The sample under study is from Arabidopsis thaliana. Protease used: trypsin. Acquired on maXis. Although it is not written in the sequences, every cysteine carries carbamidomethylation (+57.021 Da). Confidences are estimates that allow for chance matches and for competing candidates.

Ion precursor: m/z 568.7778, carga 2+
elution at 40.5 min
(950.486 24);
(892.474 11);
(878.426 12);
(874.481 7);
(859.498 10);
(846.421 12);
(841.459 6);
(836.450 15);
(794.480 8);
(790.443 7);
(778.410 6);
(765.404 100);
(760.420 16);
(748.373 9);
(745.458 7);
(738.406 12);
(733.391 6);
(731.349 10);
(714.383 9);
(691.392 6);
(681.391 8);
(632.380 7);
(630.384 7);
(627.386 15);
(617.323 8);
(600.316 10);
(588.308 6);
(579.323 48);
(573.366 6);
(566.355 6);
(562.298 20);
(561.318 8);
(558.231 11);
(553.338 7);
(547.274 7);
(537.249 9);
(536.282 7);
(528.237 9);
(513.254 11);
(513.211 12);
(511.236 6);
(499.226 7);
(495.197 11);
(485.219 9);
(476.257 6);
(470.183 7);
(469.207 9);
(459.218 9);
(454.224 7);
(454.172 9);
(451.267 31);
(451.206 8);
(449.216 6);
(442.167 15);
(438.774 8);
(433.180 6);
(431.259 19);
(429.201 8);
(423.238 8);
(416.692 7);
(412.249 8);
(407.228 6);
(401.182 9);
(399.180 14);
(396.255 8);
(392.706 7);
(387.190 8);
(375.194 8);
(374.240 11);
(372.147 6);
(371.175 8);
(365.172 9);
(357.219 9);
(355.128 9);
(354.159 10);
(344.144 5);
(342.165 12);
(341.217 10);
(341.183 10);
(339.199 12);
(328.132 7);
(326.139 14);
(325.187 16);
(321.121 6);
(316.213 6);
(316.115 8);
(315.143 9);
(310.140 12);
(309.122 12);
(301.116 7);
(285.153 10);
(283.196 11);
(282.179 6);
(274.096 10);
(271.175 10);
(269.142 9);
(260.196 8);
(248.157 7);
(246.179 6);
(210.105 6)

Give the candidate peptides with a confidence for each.
ADNAWQYLR (0.99)

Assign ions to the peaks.
y5 (765.40), y4 (579.32), y3 (451.27), y7 (950.49), y4-NH3 (562.30), y6 (836.45), b5 (558.23), y2-NH3 (271.18), y5-NH3 (748.37), b4-NH3 (355.13), y4-H2O (561.32), b3 (301.12), b4 (372.15)

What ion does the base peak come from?
The signal at m/z 765.404 corresponds to y5, namely the last 5 residues (WQYLR), charge 1+.

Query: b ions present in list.
b3, b4 and b5.